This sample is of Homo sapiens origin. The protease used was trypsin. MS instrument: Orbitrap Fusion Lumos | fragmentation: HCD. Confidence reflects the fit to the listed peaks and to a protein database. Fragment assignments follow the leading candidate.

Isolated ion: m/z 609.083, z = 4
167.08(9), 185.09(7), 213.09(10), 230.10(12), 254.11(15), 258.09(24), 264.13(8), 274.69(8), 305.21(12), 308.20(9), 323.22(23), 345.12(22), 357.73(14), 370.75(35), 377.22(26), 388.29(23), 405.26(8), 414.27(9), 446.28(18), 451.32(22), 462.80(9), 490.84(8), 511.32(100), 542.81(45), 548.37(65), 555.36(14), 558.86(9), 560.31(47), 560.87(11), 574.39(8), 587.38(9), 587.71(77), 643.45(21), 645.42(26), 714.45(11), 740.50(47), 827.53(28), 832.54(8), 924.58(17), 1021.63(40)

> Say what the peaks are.
451.32 -> y1, 548.37 -> y2, 274.69 -> y2^2+, 645.42 -> y3, 323.22 -> y3^2+, 560.31 -> y7^2+, 714.45 -> y4-98, 357.73 -> y4-98^2+, 827.53 -> y5-98, 414.27 -> y5-98^2+, 924.58 -> y6-98, 462.80 -> y6-98^2+, 1021.63 -> y7-98, 511.32 -> y7-98^2+, 832.54 -> y10-98^2+, 213.09 -> b2-18, 167.08 -> int. SP-18, 185.09 -> int. SP, 230.10 -> int. PC[+57.0215]-28, 258.09 -> int. PC[+57.0215], 308.20 -> int. PPL, 345.12 -> int. SPC[+57.0215], 643.45 -> int. PLK[+304.2071], 740.50 -> int. PPLK[+304.2071], 305.21 -> cleaved tag

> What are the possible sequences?
[+42.0106]-TSPC[+57.0215]SPPLK[+304.2071]PPIS[+79.9663]PPK[+304.2071] - 0.99

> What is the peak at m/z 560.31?
For m/z 560.31, the assignment is y7^2+: the last 7 residues (PPISPPK), charge 2+.

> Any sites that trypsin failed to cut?
No.

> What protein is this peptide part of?
Actin maturation protease (ACTMAP, Q5BKX5), residues 2 to 17.

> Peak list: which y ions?
y1, y2, y3 and y7.